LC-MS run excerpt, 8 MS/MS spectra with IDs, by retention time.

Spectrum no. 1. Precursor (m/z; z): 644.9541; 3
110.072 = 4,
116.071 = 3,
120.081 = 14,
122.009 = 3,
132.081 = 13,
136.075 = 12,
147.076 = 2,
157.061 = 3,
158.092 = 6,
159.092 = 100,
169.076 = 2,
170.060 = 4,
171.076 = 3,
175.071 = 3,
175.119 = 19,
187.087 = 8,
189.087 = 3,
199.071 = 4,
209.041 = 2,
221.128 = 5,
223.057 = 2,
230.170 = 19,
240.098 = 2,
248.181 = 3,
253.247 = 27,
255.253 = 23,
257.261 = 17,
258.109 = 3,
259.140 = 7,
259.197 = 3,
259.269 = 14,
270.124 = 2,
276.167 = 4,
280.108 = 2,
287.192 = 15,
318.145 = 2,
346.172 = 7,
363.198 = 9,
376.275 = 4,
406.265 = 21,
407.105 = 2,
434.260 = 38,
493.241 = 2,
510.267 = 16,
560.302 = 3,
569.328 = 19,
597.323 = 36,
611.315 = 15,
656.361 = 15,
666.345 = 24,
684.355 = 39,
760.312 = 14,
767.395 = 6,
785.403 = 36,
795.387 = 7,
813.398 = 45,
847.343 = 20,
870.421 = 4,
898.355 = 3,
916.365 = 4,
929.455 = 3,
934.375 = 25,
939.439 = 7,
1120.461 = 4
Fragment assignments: 120.081 [Imm-F]; 136.075 [Imm-Y]; 147.076 [int SS-CO]; 157.061 [int SS-H2O]; 158.092 [y1-NH3]; 159.092 [Imm-W]; 171.076 [int ST-H2O]; 175.071 [int SS]; 175.119 [y1]; 189.087 [int ST]; 230.170 [whole tag]; 259.140 [y2-NH3]; 259.197 [a1]; 276.167 [y2]; 287.192 [b1]; 346.172 [y3-NH3]; 363.198 [y3]; 406.265 [a2]; 434.260 [b2]; 493.241 [y4-NH3]; 510.267 [y4]; 569.328 [a3]; 597.323 [b3]; 611.315 [y5]; 656.361 [a4]; 666.345 [b4-H2O]; 684.355 [b4]; 760.312 [y6]; 785.403 [a5]; 795.387 [b5-H2O]; 813.398 [b5]; 847.343 [y7]; 916.365 [y8-H2O]; 934.375 [y8]; 1120.461 [y9]
Potential peptides:
1. [+229.1629]-GFYSEWSSC[+45.9877]TFSTR [90%]
Taxon: Pisum sativum; Measured neutral mass: 1931.840 Da

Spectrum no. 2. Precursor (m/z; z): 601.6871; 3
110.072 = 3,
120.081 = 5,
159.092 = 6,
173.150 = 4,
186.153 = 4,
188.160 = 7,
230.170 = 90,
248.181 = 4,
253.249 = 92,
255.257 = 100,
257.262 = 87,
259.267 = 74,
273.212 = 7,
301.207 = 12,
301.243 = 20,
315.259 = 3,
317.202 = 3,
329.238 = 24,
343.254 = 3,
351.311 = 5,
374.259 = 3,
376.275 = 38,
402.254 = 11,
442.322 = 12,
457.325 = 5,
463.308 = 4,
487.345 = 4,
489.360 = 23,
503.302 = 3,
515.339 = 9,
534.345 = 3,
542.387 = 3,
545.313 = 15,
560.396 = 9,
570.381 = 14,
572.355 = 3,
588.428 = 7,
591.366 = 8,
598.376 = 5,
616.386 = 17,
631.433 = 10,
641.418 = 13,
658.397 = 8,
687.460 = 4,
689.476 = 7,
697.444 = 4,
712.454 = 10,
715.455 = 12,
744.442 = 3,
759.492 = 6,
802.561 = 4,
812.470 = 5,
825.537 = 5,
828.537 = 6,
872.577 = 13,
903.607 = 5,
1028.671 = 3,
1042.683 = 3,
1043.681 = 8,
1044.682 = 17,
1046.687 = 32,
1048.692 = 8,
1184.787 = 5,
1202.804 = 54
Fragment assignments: 159.092 [Imm-W]; 230.170 [whole tag]; 317.202 [b1]; 376.275 [y1]; 463.308 [y2]; 534.345 [y3]; 545.313 [b3]; 591.366 [y4]; 658.397 [b4]; 812.470 [b6]
Potential peptides:
1. (tmt)-SVEIPGLTWGASK(tmt) [90%]
Bond coverage: 8 of 12; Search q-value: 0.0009; Taxon: Pisum sativum; Measured neutral mass: 1802.039 Da

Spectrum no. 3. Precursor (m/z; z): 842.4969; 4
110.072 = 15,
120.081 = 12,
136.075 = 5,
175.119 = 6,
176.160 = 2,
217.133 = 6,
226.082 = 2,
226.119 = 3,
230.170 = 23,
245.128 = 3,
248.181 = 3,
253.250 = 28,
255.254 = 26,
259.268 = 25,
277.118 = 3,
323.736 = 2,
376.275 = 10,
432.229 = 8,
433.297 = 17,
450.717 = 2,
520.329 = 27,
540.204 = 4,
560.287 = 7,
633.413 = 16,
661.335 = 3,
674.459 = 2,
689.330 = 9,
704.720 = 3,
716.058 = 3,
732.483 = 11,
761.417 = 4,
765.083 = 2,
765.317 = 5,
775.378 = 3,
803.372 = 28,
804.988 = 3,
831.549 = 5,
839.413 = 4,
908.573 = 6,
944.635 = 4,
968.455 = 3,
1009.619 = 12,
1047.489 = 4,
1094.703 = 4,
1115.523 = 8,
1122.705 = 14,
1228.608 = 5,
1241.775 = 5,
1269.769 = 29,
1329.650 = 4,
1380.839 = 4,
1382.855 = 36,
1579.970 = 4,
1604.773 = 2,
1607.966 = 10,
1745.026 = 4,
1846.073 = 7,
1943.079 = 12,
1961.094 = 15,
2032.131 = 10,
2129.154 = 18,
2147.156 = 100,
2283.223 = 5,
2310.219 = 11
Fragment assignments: 110.072 [Imm-H]; 120.081 [Imm-F]; 136.075 [Imm-Y]; 226.119 [int PQ]; 230.170 [whole tag]; 376.275 [y1]; 433.297 [y2]; 520.329 [y3]; 633.413 [y4]; 674.459 [b2]; 732.483 [y5]; 831.549 [y6]; 908.573 [b4]; 944.635 [y7]; 1009.619 [b5]; 1094.703 [a6]; 1122.705 [b6]; 1241.775 [a7]; 1269.769 [b7]; 1382.855 [b8]; 1579.970 [a10]; 1607.966 [b10]; 1745.026 [b11]; 1846.073 [b12]; 1943.079 [b13-H2O]; 1961.094 [b13]; 2032.131 [b14]; 2129.154 [b15-H2O]; 2147.156 [b15]; 2310.219 [b16]
Potential peptides:
1. (tmt)-SK(tmt)PHTIFLPQHTDADYILVVLSGK(tmt) [90%]
Bond coverage: 20 of 23; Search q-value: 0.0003; Measured neutral mass: 3365.958 Da
Further peaks fit a co-eluting peptide: (tmt)-SDQENPFIFESNQFQTLFENENGHIR [z=4] - 175.119 [y1]; 432.229 [b2]; 560.287 [b3]; 689.330 [b4]; 803.372 [b5]; 839.413 [y7]; 968.455 [y8]; 1047.489 [b7]; 1115.523 [y9]; 1228.608 [y10]; 1329.650 [y11]; 1604.773 [y13]

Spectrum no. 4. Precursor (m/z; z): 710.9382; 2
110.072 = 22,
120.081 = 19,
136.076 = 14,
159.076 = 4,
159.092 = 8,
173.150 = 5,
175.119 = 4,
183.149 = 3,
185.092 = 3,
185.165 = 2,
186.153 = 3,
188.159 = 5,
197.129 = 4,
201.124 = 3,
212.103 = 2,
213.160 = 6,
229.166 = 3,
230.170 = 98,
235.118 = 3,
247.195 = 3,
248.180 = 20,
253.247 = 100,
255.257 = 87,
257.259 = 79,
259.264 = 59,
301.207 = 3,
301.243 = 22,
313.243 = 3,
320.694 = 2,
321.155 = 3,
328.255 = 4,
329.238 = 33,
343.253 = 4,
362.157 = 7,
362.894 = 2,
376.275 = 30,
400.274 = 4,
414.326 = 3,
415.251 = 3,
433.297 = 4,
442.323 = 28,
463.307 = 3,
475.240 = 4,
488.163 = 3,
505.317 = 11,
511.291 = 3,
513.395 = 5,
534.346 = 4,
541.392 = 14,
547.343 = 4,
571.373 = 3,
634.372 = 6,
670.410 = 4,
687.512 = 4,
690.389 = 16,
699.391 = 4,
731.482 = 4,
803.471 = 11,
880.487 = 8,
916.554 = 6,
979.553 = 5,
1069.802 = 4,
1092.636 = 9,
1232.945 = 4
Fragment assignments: 230.170 [whole tag]; 301.243 [a1]; 329.238 [b1]; 362.157 [int LVC[+45.9877]]; 376.275 [y1]; 414.326 [a2]; 442.323 [b2]; 475.240 [int LVC[+45.9877]L]; 505.317 [y2]; 513.395 [a3]; 541.392 [b3]; 690.389 [b4]; 731.482 [y4]; 803.471 [b5]; 880.487 [y5]; 916.554 [b6]; 979.553 [y6]; 1092.636 [y7]
Potential peptides:
1. [+229.1629]-VLVC[+45.9877]LIEK[+229.1629] [90%]
Taxon: Pisum sativum; Measured neutral mass: 1419.862 Da

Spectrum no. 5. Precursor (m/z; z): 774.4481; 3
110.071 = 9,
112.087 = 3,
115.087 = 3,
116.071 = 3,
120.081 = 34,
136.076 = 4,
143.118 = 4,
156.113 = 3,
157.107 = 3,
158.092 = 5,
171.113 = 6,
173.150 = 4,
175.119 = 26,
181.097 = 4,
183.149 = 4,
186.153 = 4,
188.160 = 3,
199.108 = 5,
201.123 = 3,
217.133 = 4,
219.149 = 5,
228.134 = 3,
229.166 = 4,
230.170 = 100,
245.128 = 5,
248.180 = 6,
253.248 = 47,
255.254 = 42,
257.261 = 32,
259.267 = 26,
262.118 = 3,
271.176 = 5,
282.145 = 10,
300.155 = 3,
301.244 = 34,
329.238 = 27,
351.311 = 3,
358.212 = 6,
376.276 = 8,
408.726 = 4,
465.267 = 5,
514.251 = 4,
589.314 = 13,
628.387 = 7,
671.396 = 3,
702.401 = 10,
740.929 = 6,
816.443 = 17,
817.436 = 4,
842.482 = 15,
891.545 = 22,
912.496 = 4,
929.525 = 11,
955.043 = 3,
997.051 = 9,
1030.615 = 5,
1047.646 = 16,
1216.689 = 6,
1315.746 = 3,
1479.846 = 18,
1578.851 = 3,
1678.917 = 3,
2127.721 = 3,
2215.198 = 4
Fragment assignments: 112.087 [Imm-R-NH3]; 120.081 [Imm-F]; 157.107 [y1-H2O]; 158.092 [y1-NH3]; 175.119 [y1]; 230.170 [whole tag]; 271.176 [y2-NH3]; 282.145 [int PTT-H2O]; 300.155 [int PTT]; 301.244 [a1]; 329.238 [b1]; 358.212 [int PFL]; 514.251 [int PTTVD]; 628.387 [b4]; 842.482 [b6]; 891.545 [y7]; 997.051 [y17 2+]; 1030.615 [y8-NH3]; 1047.646 [y8]; 1216.689 [y10-NH3]; 1315.746 [y11-NH3]; 1479.846 [y12]
Potential peptides:
1. (tmt)-VPTTVDFVADRPFLFVIR [90%]
Bond coverage: 6 of 17; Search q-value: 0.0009; Taxon: Pisum sativum; Measured neutral mass: 2320.322 Da

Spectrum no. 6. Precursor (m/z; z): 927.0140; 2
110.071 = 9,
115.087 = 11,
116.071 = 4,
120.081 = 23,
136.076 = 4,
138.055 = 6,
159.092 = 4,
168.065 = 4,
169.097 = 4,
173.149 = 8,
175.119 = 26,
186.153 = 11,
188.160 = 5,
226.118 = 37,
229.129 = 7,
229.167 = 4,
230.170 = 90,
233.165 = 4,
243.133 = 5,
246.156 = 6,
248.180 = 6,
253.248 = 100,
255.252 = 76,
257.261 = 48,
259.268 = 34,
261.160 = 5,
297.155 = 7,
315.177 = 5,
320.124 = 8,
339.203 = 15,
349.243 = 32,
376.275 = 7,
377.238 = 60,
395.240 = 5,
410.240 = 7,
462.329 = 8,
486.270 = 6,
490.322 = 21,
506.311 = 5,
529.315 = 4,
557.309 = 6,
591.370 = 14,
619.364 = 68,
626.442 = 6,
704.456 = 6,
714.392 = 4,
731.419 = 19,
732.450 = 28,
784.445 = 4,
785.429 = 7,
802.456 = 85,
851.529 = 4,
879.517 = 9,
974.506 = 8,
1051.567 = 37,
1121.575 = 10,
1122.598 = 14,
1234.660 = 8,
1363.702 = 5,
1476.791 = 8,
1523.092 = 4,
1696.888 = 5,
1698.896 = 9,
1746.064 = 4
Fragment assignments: 120.081 [Imm-F]; 169.097 [int AP]; 175.119 [y1]; 226.118 [int PQ]; 229.129 [y2-NH3]; 230.170 [whole tag]; 233.165 [int IF-CO]; 243.133 [int IE]; 246.156 [y2]; 261.160 [int IF]; 297.155 [int APQ]; 320.124 [int FGD]; 339.203 [int PQL]; 349.243 [a1]; 377.238 [b1]; 410.240 [int APQL]; 462.329 [a2]; 486.270 [int PQLF]; 490.322 [b2]; 506.311 [y4]; 557.309 [int PQLFA]; 591.370 [a3]; 619.364 [b3]; 704.456 [a4]; 714.392 [y6-NH3]; 731.419 [y6]; 732.450 [b4]; 785.429 [y7-NH3]; 802.456 [y7]; 879.517 [b5]; 974.506 [y9]; 1051.567 [b7]; 1121.575 [y10]; 1122.598 [b8]; 1234.660 [y11]; 1363.702 [y12]; 1476.791 [y13]
Potential peptides:
1. (tmt)-FIEIFGDAPQLFAR [99%]
Bond coverage: 10 of 13; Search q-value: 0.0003; Measured neutral mass: 1852.013 Da

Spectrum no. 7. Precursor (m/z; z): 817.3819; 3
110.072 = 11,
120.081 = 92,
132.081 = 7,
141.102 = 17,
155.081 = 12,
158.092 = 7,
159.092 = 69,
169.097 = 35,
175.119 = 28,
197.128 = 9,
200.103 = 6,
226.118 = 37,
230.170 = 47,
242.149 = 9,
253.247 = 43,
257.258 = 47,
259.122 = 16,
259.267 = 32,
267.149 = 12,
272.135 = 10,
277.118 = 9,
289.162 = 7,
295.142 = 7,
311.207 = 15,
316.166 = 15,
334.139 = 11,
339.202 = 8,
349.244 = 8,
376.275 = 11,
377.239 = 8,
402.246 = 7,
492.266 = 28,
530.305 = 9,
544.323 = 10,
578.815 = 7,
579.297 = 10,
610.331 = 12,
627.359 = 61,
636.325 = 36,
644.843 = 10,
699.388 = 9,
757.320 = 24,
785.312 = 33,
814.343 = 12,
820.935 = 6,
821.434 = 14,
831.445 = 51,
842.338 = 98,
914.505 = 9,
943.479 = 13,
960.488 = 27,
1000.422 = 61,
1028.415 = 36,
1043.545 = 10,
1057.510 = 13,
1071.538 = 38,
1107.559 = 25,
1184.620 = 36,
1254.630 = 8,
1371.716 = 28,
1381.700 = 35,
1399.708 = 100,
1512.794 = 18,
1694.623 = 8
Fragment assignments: 120.081 [Imm-F]; 141.102 [int PA-CO]; 155.081 [int PG]; 158.092 [y1-NH3]; 159.092 [Imm-W]; 169.097 [int PA]; 175.119 [y1]; 226.118 [int PGA]; 230.170 [whole tag]; 242.149 [int GAI]; 267.149 [int FF-CO]; 272.135 [y2-NH3]; 277.118 [int FE]; 289.162 [y2]; 295.142 [int FF]; 316.166 [int PAF]; 334.139 [int FEG]; 339.202 [int PGAI]; 349.244 [a1]; 377.239 [b1]; 402.246 [y3]; 492.266 [b2]; 530.305 [y5]; 579.297 [b3]; 610.331 [y6-NH3]; 627.359 [y6]; 636.325 [b4]; 757.320 [a5]; 785.312 [b5]; 814.343 [a6]; 831.445 [y8]; 842.338 [b6]; 960.488 [y9]; 1000.422 [a7]; 1028.415 [b7]; 1107.559 [y10]; 1254.630 [y11]
Potential peptides:
1. [+229.1629]-FDSGC[+45.9877]GWPAFFEGFPGAINR [90%]
Taxon: Pisum sativum; Measured neutral mass: 2449.124 Da

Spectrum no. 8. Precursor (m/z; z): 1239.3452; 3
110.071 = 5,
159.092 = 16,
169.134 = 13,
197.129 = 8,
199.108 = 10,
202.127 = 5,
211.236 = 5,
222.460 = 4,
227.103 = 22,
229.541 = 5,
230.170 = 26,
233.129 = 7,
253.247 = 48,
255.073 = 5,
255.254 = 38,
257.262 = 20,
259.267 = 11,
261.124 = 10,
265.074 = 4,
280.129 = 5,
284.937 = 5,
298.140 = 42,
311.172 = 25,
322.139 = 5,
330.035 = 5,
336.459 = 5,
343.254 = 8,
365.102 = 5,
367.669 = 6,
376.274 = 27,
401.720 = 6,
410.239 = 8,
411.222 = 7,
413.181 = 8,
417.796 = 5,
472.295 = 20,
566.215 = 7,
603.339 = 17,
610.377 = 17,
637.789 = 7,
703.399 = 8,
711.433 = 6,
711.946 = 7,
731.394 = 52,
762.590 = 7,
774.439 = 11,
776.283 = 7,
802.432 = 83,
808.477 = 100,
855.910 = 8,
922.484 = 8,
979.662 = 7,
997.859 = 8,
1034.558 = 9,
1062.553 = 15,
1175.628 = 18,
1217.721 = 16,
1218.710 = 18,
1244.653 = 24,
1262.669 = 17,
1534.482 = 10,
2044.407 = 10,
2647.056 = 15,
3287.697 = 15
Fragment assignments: 159.092 [Imm-W]; 169.134 [int PV-CO]; 197.129 [int PV]; 199.108 [int PT]; 227.103 [int PE]; 230.170 [whole tag]; 233.129 [int PY-CO]; 261.124 [int PY]; 280.129 [int PEA-H2O]; 298.140 [int PEA]; 311.172 [int PVN]; 343.254 [b1]; 376.274 [y1]; 410.239 [int PVNV]; 411.222 [int PEAL]; 413.181 [int WPE]; 472.295 [b2]; 603.339 [b3]; 610.377 [y3]; 703.399 [a4]; 711.433 [y4]; 731.394 [b4]; 774.439 [a5]; 802.432 [b5]; 808.477 [y5]; 1034.558 [a7]; 1062.553 [b7]; 1175.628 [b8]; 1217.721 [y9]; 1244.653 [b9-H2O]; 1262.669 [b9]
Potential peptides:
1. (tmt)-LEMQAPYISIWPEALSIQAQPVNVPTSFK(tmt) [90%]
Bond coverage: 13 of 28; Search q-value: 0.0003; Taxon: Pisum sativum; Measured neutral mass: 3715.014 Da

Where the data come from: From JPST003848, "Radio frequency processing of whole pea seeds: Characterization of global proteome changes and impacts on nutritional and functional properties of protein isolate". Derived from Lathyrus oleraceus subsp. oleraceus. Sample details: material: seed protein isolate. The proteins underwent trypsin digestion. Instrument used: Q Exactive.